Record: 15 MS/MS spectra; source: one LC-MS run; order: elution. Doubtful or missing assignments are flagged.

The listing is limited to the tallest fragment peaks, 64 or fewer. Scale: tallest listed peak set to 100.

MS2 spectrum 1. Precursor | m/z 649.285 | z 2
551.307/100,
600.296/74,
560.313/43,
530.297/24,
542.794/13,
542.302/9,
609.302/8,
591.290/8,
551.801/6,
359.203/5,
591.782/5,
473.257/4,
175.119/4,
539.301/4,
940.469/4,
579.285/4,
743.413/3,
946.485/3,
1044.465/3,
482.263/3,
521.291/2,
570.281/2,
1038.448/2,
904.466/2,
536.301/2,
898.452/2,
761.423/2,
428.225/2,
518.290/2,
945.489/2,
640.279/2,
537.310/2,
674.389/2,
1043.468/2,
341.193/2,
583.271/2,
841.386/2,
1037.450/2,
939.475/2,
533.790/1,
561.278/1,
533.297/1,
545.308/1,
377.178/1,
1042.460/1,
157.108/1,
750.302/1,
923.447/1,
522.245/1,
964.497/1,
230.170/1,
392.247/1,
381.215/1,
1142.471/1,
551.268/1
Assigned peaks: 175.119 (y1), 359.203 (y3), 392.247 (b1), 157.108 (y1-18), 341.193 (y3-18), 428.225 (y4-98), 518.290 (b3-98), 674.389 (b4-98), 841.386 (b5-98), 600.296 (precursor-98^2), 640.279 (precursor-18^2)
Peptide candidates:
1. (tmtpro)-SGS(ph)RS(ph)PSR | 60%
2. (tmtpro)-SGS(ph)RSPS(ph)R | 20%
3. (tmtpro)-SGSRS(ph)PS(ph)R | 10%
4. (tmtpro)-S(ph)GSRS(ph)PSR | 5%
Same sequence; the site is what is uncertain.
Precursor neutral mass: 1296.555 Da

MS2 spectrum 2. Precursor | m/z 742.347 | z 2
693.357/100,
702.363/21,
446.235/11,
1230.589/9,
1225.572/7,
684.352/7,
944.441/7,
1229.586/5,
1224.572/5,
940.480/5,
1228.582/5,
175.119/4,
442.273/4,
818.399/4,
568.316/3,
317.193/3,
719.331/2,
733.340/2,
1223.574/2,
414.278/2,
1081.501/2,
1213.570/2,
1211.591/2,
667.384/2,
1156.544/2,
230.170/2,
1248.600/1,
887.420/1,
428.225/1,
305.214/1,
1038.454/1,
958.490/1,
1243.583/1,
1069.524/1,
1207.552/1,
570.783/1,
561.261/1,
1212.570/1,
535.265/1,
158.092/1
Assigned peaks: 175.119 (y1), 317.193 (y3), 446.235 (y4), 561.261 (y5), 719.331 (y7), 818.399 (y8), 442.273 (b1), 1038.454 (b7), 158.092 (y1-17), 428.225 (y4-18), 887.420 (y9-98), 944.441 (y10-98), 568.316 (b3-98), 667.384 (b4-98), 940.480 (b7-98), 1069.524 (b8-98), 535.265 (b8-98^2), 570.783 (b9-98^2), 1211.591 (b10-98), 414.278 (a1), 693.357 (precursor-98^2), 733.340 (precursor-18^2), 305.214 (whole tag)
Peptide candidates:
1. (tmtpro)-HGS(ph)VSADEAAR | 99%
Matched intensity: 68% | Protein match: Ceroid-lipofuscinosis neuronal protein 6 (CLN6, Q9NWW5) | Residues: 29-39 | Species: Homo sapiens | Precursor neutral mass: 1482.679 Da

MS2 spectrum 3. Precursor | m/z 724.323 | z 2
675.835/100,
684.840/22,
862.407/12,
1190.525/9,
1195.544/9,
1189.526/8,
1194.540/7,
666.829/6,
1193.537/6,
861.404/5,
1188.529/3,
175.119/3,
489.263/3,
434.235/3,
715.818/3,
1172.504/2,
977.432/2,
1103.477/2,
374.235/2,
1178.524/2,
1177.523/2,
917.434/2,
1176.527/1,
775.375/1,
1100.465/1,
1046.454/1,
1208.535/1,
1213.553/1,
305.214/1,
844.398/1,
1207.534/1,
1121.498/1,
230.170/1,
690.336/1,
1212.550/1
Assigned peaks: 175.119 (y1), 434.235 (y4), 861.404 (y9), 489.263 (b2-98), 690.336 (b5-98), 715.818 (precursor-17^2), 305.214 (whole tag)
Peptide candidates:
1. (tmtpro)-S(ph)DSGGPESATR | 90%
Matched intensity: 8% | Protein match: Sal-like protein 1 (SALL1, Q9NSC2) | Residues: 593-603 | Species: Homo sapiens | Precursor neutral mass: 1446.631 Da

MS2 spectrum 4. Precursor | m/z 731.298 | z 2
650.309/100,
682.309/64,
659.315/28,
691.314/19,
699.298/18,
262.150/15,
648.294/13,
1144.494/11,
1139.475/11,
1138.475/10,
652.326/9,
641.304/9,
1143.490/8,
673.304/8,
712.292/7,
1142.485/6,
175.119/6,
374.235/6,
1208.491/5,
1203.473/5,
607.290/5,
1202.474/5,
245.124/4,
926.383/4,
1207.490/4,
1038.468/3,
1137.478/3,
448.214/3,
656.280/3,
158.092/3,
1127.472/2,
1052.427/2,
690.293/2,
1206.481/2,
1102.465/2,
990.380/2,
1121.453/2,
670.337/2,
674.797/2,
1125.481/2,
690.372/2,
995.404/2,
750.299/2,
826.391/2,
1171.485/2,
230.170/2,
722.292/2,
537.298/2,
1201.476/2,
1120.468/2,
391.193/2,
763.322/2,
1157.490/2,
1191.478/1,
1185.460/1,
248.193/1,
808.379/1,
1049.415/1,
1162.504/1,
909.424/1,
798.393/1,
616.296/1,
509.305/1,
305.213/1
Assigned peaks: 175.119 (y1), 262.150 (y2), 391.193 (y3), 712.292 (y6), 990.380 (y8), 750.299 (b3), 158.092 (y1-17), 245.124 (y2-17), 648.294 (y6-64), 763.322 (y7-64), 926.383 (y8-64), 537.298 (b2-98), 652.326 (b3-98), 826.391 (b5-98), 1102.465 (b7-98), 682.309 (precursor-98^2), 699.298 (precursor-64^2), 722.292 (precursor-18^2), 305.213 (whole tag)
Peptide candidates:
1. (tmtpro)-S(ph)YDSSM(ox)ESR | 99%
Matched intensity: 35% | Protein match: Pre-mRNA-splicing factor CWC22 homolog (CWC22, Q9HCG8) | Residues: 61-69 | Species: Homo sapiens | Precursor neutral mass: 1460.581 Da

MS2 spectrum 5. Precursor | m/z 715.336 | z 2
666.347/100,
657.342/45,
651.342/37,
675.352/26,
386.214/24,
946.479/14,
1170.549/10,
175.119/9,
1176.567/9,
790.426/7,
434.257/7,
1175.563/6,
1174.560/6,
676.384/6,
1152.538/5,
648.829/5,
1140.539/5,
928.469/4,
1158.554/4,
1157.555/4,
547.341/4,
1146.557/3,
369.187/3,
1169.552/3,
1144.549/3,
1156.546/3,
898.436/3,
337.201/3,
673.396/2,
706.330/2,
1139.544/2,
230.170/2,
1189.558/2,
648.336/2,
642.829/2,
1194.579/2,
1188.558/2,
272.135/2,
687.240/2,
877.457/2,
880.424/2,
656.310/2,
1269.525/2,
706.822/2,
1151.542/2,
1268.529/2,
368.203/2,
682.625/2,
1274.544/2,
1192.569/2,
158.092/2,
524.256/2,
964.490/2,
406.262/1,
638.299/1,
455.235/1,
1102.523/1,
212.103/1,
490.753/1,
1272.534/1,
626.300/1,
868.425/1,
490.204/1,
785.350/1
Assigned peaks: 175.119 (y1), 386.214 (y3), 434.257 (b1), 547.341 (b2), 676.384 (b3), 790.426 (b4), 877.457 (b5), 158.092 (y1-17), 272.135 (y2-17), 368.203 (y3-18), 369.187 (y3-17), 455.235 (y4-98), 656.310 (y6-98), 785.350 (y7-98), 898.436 (y8-98), 946.479 (b6-98), 406.262 (a1), 666.347 (precursor-98^2), 706.330 (precursor-18^2), 706.822 (precursor-17^2), 212.103 (int. PN)
Peptide candidates:
1. (tmtpro)-EIENSS(ph)PNR | 99%
Matched intensity: 46% | Protein match: Terminal uridylyltransferase 4 (TUT4, Q5TAX3) | Residues: 44-52 | Species: Homo sapiens | Precursor neutral mass: 1428.657 Da

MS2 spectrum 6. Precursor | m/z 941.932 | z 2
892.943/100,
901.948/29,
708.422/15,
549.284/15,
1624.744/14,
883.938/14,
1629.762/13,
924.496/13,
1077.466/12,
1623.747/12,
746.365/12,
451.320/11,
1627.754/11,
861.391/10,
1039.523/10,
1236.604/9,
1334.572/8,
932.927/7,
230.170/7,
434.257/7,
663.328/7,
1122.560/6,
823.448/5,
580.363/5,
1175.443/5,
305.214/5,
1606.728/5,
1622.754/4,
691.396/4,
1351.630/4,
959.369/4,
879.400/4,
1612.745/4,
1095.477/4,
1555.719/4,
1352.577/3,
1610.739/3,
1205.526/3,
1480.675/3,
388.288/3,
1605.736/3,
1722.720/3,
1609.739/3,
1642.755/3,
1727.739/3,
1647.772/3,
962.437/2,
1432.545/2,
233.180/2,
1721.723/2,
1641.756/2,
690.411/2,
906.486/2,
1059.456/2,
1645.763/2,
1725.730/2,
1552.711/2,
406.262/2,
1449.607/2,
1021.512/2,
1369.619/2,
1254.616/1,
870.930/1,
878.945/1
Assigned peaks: 451.320 (y1), 580.363 (y2), 708.422 (y3), 823.448 (y4), 924.496 (y5), 1039.523 (y6), 1334.572 (y8), 1449.607 (y9), 434.257 (b1), 549.284 (b2), 663.328 (b3), 959.369 (b5), 1175.443 (b7), 1432.545 (b9), 690.411 (y3-18), 691.396 (y3-17), 906.486 (y5-18), 1021.512 (y6-18), 1122.560 (y7-98), 1236.604 (y8-98), 1351.630 (y9-98), 746.365 (b4-98), 861.391 (b5-98), 962.437 (b6-98), 1077.466 (b7-98), 1205.526 (b8-98), 406.262 (a1), 892.943 (precursor-98^2), 932.927 (precursor-18^2), 305.214 (whole tag)
Peptide candidates:
1. (tmtpro)-EDNT(ph)DTDQEK(tmtpro) | 99%
Matched intensity: 63% | Protein match: Kinesin-like protein KIF21A (KIF21A, Q7Z4S6) | Residues: 576-585 | Species: Homo sapiens | Precursor neutral mass: 1881.849 Da

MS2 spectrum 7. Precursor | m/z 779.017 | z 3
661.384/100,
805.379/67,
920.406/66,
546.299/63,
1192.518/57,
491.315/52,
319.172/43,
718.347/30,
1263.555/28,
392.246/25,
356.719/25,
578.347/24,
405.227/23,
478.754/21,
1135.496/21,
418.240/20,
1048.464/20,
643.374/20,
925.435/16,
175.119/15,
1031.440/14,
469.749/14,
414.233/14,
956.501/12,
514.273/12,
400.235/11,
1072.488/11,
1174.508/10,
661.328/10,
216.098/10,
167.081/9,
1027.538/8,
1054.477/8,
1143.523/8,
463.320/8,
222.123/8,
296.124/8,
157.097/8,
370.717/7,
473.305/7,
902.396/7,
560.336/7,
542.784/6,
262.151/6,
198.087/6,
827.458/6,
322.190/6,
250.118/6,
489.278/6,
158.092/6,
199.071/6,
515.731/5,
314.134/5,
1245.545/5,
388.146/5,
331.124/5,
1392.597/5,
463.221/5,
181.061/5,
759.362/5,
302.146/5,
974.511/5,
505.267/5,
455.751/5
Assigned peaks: 175.119 (y1), 262.151 (y2), 319.172 (y3), 418.240 (y4), 489.278 (y5), 546.299 (y6), 661.328 (y7), 718.347 (y8), 805.379 (y9), 920.406 (y10), 1048.464 (y11), 1135.496 (y12), 1192.518 (y13), 1263.555 (y14), 1392.597 (y15), 392.246 (b1), 491.315 (b2), 578.347 (b3), 759.362 (b4), 1072.488 (b7), 1143.523 (b8), 158.092 (y1-17), 302.146 (y3-17), 902.396 (y10-18), 1031.440 (y11-17), 515.731 (y11-18^2), 1174.508 (y13-18), 1245.545 (y14-18), 473.305 (b2-18), 560.336 (b3-18), 661.384 (b4-98), 925.435 (b6-18), 974.511 (b7-98), 1054.477 (b7-18), 463.320 (a2), 157.097 (int. VG), 198.087 (int. SQ-18), 216.098 (int. SQ), 296.124 (int. PSE-18), 314.134 (int. PSE), 331.124 (int. SQD), 388.146 (int. GSQD)
Peptide candidates:
1. (tmtpro)-SVST(ph)PSEAGSQDSGDGAVGSR | 98%
Matched intensity: 78% | Protein match: Cytoplasmic dynein 1 intermediate chain 2 (DYNC1I2, Q13409) | Residues: 92-112 | Species: Homo sapiens | Precursor neutral mass: 2334.029 Da

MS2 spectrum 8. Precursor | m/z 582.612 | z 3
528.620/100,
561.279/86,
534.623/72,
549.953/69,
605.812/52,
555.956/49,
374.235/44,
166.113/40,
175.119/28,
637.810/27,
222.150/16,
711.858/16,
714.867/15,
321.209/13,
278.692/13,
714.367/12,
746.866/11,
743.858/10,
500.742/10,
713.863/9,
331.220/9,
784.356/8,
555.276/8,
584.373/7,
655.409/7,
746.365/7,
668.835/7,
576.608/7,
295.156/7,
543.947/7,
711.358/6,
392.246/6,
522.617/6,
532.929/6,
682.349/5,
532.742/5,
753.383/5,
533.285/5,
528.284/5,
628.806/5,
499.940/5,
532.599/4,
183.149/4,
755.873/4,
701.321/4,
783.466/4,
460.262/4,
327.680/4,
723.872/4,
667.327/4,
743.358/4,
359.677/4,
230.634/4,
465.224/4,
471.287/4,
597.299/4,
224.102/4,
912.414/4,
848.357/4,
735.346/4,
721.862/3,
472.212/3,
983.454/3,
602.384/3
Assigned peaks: 175.119 (y1), 331.220 (y2), 166.113 (y2^2), 460.262 (y3), 230.634 (y3^2), 295.156 (y4^2), 359.677 (y5^2), 532.742 (y8^2), 637.810 (y10^2), 472.212 (b1), 682.349 (b3), 753.383 (b4), 701.321 (y5-17), 848.357 (y6-17), 500.742 (y8-64^2), 605.812 (y10-64^2), 628.806 (y10-18^2), 471.287 (b2-98), 584.373 (b3-98), 655.409 (b4-98), 783.466 (b5-98), 549.953 (precursor-98^3), 561.279 (precursor-64^3), 576.608 (precursor-18^3)
Peptide candidates:
1. (tmtpro)-S(ph)PLAQM(ox)EEERR | 99%
Matched intensity: 44% | Protein match: Septin-7 (SEPTIN7, Q16181) | Residues: 334-344 | Species: Homo sapiens | Precursor neutral mass: 1744.814 Da

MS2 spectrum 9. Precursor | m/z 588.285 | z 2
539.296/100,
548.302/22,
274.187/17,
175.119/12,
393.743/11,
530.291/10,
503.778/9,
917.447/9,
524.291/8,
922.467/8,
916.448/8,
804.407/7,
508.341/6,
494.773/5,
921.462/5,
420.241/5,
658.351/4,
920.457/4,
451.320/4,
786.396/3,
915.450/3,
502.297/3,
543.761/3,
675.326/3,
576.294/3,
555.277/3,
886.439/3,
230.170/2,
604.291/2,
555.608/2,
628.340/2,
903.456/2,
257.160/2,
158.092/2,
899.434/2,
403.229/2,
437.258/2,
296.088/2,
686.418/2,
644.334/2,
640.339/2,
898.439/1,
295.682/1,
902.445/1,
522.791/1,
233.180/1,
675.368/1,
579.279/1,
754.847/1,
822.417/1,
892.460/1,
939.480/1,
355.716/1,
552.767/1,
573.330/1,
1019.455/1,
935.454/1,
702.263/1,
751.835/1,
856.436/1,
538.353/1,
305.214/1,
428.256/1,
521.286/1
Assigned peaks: 175.119 (y1), 274.187 (y2), 403.229 (y3), 502.297 (y4), 420.241 (b1), 158.092 (y1-17), 257.160 (y2-17), 658.351 (y6-98), 576.294 (b3-98), 675.368 (b4-98), 804.407 (b5-98), 539.296 (precursor-98^2), 579.279 (precursor-18^2), 305.214 (whole tag)
Peptide candidates:
1. (tmtpro)-DSS(ph)VEVR | 55%
2. (tmtpro)-DS(ph)SVEVR | 45%
Same sequence; the site is what is uncertain.
Protein match: Eukaryotic translation initiation factor 3 subunit D (EIF3D, O15371) | Residues: 159-165 | Species: Homo sapiens | Precursor neutral mass: 1174.555 Da

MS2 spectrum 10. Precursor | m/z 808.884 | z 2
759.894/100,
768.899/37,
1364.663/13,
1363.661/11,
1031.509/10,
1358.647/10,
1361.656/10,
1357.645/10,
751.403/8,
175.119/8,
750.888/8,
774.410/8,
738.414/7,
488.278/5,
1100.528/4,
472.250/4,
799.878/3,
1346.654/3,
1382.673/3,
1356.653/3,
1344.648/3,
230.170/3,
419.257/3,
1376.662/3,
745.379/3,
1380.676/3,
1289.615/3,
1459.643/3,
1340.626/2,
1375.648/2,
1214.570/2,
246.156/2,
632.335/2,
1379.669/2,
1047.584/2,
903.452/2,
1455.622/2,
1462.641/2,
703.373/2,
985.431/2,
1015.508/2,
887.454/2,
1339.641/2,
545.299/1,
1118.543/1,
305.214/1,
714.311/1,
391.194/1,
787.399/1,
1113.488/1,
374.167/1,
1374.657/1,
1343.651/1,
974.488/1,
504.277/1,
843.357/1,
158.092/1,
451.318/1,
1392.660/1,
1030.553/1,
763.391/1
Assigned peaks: 175.119 (y1), 391.194 (y3), 504.277 (y4), 632.335 (y5), 703.373 (y6), 774.410 (y7), 903.452 (y8), 974.488 (y9), 1031.509 (y10), 419.257 (b1), 714.311 (b4), 843.357 (b5), 985.431 (b7), 1113.488 (b8), 158.092 (y1-17), 374.167 (y3-17), 1100.528 (y11-98), 488.278 (b2-98), 545.299 (b3-98), 745.379 (b5-98), 887.454 (b7-98), 1015.508 (b8-98), 759.894 (precursor-98^2), 799.878 (precursor-18^2), 305.214 (whole tag)
Peptide candidates:
1. (tmtpro)-NS(ph)GAEAAQLSER | 99%
Matched intensity: 49% | Protein match: NHS-like protein 1 (NHSL1, Q5SYE7) | Residues: 1088-1099 | Species: Homo sapiens | Precursor neutral mass: 1615.753 Da

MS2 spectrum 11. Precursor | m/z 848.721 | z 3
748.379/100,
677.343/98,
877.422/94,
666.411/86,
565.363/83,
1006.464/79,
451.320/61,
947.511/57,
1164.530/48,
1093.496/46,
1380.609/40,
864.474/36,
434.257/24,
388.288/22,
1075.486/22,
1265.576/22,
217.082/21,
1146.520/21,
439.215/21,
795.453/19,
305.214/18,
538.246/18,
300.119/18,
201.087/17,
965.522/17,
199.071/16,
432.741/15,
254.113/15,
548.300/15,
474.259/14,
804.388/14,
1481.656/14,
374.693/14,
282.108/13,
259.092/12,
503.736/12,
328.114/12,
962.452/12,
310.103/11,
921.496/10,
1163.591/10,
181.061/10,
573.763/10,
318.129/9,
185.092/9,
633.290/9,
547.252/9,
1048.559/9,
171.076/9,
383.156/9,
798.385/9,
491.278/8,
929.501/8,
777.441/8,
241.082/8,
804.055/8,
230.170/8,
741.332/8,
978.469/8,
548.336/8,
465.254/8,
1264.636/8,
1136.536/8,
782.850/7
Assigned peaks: 451.320 (y1), 565.363 (y2), 666.411 (y3), 795.453 (y4), 962.452 (y5), 434.257 (b1), 491.278 (b2), 548.300 (b3), 677.343 (b4), 748.379 (b5), 877.422 (b6), 1006.464 (b7), 1093.496 (b8), 1164.530 (b9), 1265.576 (b10), 1380.609 (b11), 1481.656 (b12), 548.336 (y2-17), 777.441 (y4-18), 864.474 (y5-98), 432.741 (y5-98^2), 965.522 (y6-98), 1075.486 (b8-18), 1146.520 (b9-18), 978.469 (a7), 1136.536 (a9), 199.071 (int. ES-18), 201.087 (int. EA), 217.082 (int. ES), 241.082 (int. EE-18), 259.092 (int. EE), 300.119 (int. TDT-18), 318.129 (int. TDT), 305.214 (whole tag)
Peptide candidates:
1. (tmtpro)-EGGEAEESATDTTS(ph)ETNK(tmtpro) | 99%
Matched intensity: 74% | Protein match: Phosphoprotein associated with glycosphingolipid-enriched microdomains 1 (PAG1, Q9NWQ8) | Residues: 275-292 | Species: Homo sapiens | Precursor neutral mass: 2543.141 Da

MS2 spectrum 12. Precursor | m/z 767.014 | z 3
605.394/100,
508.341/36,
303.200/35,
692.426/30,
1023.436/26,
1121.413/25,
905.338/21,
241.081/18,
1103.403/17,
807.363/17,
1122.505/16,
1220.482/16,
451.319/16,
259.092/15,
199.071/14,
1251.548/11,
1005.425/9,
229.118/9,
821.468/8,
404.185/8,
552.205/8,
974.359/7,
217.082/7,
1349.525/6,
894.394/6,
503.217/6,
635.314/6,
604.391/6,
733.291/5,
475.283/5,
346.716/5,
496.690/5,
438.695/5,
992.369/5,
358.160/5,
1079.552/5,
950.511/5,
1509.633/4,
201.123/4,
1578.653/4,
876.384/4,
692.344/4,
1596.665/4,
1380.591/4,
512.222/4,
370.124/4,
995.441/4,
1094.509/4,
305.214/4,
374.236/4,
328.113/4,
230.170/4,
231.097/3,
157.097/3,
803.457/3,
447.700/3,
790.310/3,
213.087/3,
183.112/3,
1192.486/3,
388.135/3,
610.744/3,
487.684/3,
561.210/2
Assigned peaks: 451.319 (y1), 508.341 (y2), 605.394 (y3), 303.200 (y3^2), 692.426 (y4), 346.716 (y4^2), 821.468 (y5), 950.511 (y6), 1079.552 (y7), 733.291 (b3), 790.310 (b4), 905.338 (b5), 992.369 (b6), 1121.413 (b7), 1220.482 (b8), 1349.525 (b9), 803.457 (y5-18), 475.283 (b2-98), 635.314 (b3-98), 807.363 (b5-98), 894.394 (b6-98), 974.359 (b6-18), 1023.436 (b7-98), 1103.403 (b7-18), 1122.505 (b8-98), 1251.548 (b9-98), 1380.591 (b10-98), 1509.633 (b11-98), 1596.665 (b12-98), 1192.486 (a8), 199.071 (int. SE-18), 201.123 (int. EV-28), 217.082 (int. SE), 229.118 (int. EV), 231.097 (int. EE-28), 241.081 (int. EE-18), 259.092 (int. EE), 358.160 (int. EVE), 370.124 (int. EEE-18), 388.135 (int. EEE), 305.214 (whole tag)
Peptide candidates:
1. (tmtpro)-S(ph)TC(cam)GDSEVEEESPGK(tmtpro) | 90%
2. (tmtpro)-ST(ph)C(cam)GDSEVEEESPGK(tmtpro) | 5%
Same sequence; the site is what is uncertain.
Matched intensity: 84% | Protein match: Bromodomain-containing protein 1 (BRD1, O95696) | Residues: 803-817 | Species: Homo sapiens | Precursor neutral mass: 2298.020 Da

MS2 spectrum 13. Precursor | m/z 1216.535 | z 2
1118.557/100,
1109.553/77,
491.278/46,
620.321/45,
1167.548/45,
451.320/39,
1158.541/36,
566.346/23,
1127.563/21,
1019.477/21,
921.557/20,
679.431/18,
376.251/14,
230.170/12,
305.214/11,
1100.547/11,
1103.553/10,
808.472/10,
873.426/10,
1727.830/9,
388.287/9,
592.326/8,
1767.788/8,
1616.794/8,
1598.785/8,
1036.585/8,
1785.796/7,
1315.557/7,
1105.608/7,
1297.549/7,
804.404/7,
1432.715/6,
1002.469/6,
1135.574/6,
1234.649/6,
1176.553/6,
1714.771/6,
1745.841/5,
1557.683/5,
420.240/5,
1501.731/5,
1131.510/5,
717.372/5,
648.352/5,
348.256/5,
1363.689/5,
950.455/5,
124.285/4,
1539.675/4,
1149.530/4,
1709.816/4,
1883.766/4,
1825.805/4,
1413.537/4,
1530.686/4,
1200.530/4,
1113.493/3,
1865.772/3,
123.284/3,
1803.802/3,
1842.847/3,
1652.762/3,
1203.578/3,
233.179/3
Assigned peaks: 451.320 (y1), 566.346 (y2), 679.431 (y3), 808.472 (y4), 921.557 (y5), 1036.585 (y6), 1203.578 (y7), 376.251 (b1), 491.278 (b2), 620.321 (b3), 717.372 (b4), 804.404 (b5), 1105.608 (y7-98), 1234.649 (y8-98), 1363.689 (y9-98), 1530.686 (y10-98), 1714.771 (y12-98), 873.426 (b6-98), 1002.469 (b7-98), 1131.510 (b8-98), 1413.537 (b10-98), 1883.766 (b14-98), 348.256 (a1), 592.326 (a3), 1167.548 (precursor-98^2), 305.214 (whole tag)
Peptide candidates:
1. (tmtpro)-ADEPSS(ph)EES(ph)DLEIDK(tmtpro) | 98%
Matched intensity: 45% | Precursor neutral mass: 2431.055 Da

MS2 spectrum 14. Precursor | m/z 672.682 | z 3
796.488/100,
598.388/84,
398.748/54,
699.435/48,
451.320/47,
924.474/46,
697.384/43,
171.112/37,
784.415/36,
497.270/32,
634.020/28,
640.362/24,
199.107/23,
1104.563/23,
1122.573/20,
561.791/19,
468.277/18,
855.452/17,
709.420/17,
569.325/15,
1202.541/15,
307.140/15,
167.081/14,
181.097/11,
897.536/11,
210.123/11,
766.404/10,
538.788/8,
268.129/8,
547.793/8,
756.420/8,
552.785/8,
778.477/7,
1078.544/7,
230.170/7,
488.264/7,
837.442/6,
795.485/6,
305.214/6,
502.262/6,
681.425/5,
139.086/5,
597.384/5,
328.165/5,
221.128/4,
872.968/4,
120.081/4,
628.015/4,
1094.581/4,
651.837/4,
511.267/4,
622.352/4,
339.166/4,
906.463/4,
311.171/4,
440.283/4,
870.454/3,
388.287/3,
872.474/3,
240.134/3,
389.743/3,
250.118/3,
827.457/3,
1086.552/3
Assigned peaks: 451.320 (y1), 598.388 (y2), 699.435 (y3), 796.488 (y4), 398.748 (y4^2), 897.536 (y5), 468.277 (b1), 569.325 (b2), 640.362 (b3), 697.384 (b4), 784.415 (b5), 855.452 (b6), 681.425 (y3-18), 778.477 (y4-18), 389.743 (y4-18^2), 622.352 (b3-18), 766.404 (b5-18), 837.442 (b6-18), 924.474 (b7-98), 1122.573 (b9-98), 1202.541 (b9-18), 440.283 (a1), 756.420 (a5), 827.457 (a6), 171.112 (int. PT-28), 181.097 (int. PT-18), 199.107 (int. PT), 120.081 (immonium F), 305.214 (whole tag)
Peptide candidates:
1. (tmtpro)-YTAGSAS(ph)PTPTFK(tmtpro) | 99%
Matched intensity: 71% | Protein match: Bridge-like lipid transfer protein family member 1 (BLTP1, Q2LD37) | Residues: 2597-2609 | Species: Homo sapiens | Precursor neutral mass: 2015.024 Da

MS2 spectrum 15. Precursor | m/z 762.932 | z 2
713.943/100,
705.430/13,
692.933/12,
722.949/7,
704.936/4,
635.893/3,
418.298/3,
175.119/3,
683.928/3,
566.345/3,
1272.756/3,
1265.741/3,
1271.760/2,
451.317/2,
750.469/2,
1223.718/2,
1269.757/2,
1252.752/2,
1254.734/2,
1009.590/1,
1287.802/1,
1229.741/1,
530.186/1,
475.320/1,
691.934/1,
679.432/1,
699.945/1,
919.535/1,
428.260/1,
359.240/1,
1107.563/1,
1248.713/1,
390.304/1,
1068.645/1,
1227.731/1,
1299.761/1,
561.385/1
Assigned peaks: 175.119 (y1), 359.240 (y3), 1107.563 (y10), 418.298 (b1), 475.320 (b2), 428.260 (y4-98), 1009.590 (y10-98), 1068.645 (b8-98), 390.304 (a1), 713.943 (precursor-98^2)
Peptide candidates:
1. (tmtpro)-LGPGTRLS(ph)LAR | 90%
2. (tmtpro)-LGPGT(ph)RLSLAR | 10%
Same sequence; the site is what is uncertain.
Matched intensity: 60% | Protein match: Glial fibrillary acidic protein (GFAP, P14136) | Residues: 31-41 | Species: Homo sapiens | Precursor neutral mass: 1523.849 Da

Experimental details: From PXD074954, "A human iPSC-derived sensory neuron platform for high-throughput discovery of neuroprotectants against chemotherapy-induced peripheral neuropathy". The origin of the sample is Homo sapiens. The sample: run type: fraction series; extract: Fe-NTA phosphopeptide enrichment; fraction: 17. Proteins were digested with trypsin. Which instrument and fragmentation? Orbitrap Ascend and HCD.